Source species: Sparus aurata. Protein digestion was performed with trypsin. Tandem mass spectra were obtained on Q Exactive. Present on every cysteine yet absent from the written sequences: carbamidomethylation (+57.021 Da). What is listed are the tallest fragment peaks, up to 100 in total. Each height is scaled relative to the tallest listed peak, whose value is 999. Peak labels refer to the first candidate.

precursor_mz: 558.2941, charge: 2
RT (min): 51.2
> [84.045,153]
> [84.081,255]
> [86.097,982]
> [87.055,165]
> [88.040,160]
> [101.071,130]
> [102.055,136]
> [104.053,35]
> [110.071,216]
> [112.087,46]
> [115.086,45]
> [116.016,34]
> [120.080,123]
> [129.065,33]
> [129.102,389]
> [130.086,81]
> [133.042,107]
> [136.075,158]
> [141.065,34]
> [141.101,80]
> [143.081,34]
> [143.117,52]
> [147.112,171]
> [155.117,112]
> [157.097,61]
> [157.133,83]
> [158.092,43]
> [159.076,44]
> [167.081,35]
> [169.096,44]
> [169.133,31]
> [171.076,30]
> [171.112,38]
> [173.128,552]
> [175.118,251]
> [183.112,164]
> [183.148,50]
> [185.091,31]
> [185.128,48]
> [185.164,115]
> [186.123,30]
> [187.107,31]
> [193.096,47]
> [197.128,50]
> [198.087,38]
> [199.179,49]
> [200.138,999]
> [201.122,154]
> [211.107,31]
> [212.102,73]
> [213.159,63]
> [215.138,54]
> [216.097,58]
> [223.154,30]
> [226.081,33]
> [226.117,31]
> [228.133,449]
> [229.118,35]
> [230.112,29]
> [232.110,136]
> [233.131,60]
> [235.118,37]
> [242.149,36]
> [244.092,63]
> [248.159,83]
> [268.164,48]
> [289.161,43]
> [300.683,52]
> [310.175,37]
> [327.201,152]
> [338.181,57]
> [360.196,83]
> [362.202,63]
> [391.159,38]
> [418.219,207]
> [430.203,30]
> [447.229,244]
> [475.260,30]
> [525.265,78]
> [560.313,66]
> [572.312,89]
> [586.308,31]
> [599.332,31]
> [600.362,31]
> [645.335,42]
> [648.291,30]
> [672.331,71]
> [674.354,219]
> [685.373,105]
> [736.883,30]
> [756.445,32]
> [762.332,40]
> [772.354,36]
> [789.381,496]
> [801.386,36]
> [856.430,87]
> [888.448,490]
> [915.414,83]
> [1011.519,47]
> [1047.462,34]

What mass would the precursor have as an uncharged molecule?
By the relation M = (m/z − 1.00728) × 2, M is 1114.574 Da.

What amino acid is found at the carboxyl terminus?
Residue: arginine (R).

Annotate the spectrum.
175.118 y1
360.196 y3
447.229 y4
560.313 y5
674.354 y6
789.381 y7
888.448 y8
228.133 b2
327.201 b3
158.092 y1-NH3
430.203 y4-NH3
772.354 y7-NH3
211.107 b2-NH3
310.175 b3-NH3
87.055 a1
200.138 a2
173.128 int. IS-CO
183.112 int. IS-H2O
185.164 int. LV-CO
201.122 int. IS
213.159 int. LV
84.045 imm(Q-NH3)
86.097 imm(L/I)
88.040 imm(D)
101.071 imm(Q)
112.087 imm(R-NH3)

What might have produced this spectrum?
NLVDNISGQR (99%)

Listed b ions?
b2 and b3.

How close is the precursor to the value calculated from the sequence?
Error in ppm: +0.5 (calculated m/z 558.2938).

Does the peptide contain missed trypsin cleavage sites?
None present.

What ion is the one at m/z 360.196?
The annotation at m/z 360.196 is y3, which stands for the last 3 residues (GQR), charge 1+.